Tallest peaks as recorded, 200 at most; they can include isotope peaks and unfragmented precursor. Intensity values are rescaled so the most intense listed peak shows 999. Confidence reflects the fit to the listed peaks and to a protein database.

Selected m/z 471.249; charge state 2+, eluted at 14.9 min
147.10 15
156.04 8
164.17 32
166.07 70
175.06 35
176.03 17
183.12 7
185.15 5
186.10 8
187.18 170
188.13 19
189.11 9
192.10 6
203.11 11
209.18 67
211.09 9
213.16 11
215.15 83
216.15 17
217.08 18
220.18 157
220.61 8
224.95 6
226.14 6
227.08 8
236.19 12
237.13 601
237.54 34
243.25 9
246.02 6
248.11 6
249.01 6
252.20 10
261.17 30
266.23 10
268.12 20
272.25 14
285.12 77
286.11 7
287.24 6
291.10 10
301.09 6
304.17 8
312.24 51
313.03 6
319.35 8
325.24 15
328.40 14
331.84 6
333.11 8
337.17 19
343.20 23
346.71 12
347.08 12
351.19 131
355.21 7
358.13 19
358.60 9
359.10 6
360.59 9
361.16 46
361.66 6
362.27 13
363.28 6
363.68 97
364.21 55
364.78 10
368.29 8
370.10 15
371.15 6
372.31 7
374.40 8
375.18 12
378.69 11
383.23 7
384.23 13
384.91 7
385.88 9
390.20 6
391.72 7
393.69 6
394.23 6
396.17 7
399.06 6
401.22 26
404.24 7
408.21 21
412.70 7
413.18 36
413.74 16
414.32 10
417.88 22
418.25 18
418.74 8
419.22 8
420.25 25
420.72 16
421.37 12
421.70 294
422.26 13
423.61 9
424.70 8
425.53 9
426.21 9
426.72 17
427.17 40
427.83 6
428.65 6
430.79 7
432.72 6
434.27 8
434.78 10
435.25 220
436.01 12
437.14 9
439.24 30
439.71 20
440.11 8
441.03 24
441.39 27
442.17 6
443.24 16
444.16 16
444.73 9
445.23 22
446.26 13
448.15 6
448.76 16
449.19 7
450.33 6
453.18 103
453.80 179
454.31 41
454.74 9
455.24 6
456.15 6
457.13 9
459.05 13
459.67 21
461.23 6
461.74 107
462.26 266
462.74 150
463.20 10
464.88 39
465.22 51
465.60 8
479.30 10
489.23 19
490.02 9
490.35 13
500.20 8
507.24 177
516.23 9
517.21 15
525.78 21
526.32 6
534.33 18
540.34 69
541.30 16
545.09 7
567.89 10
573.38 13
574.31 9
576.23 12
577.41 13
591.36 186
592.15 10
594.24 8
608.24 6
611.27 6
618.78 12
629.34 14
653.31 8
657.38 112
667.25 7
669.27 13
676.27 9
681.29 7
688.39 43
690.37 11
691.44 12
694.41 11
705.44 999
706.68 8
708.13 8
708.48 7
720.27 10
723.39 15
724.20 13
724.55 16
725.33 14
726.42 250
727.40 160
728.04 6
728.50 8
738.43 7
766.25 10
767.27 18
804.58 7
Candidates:
1. VHNGVPYR [99%]
Explained intensity: 43%
Bond coverage: 6 of 7
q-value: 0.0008
Protein: Large ribosomal subunit protein uL4 C-terminal domain-containing protein (AB1Y20_014226, A0AB34IED7)
Location: 272-279
Taxon: Prymnesium parvum
Order not fixed by the main ion series: P6-Y7
Identified fragments: {"175.06": "y1", "209.18": "a2", "237.13": "b2", "351.19": "b3", "408.21": "b4", "421.70": "y7(2+)", "435.25": "y3", "462.26": "precursor-H2O(2+)", "507.24": "b5", "591.36": "y5", "688.39": "y6-NH3", "705.44": "y6"}

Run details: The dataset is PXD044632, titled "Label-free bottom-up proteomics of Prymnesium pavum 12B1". The sample originates from Prymnesium parvum. Experimental condition: strain: 12B1; material: lyophilized cell pellet; extract: tryptic peptides (urea/SDS lysate). Digestion of the proteins employed trypsin. Tandem mass spectra were obtained on Orbitrap Fusion by means of CID fragmentation. MS2 resolution: low (0.5 m/z tolerance).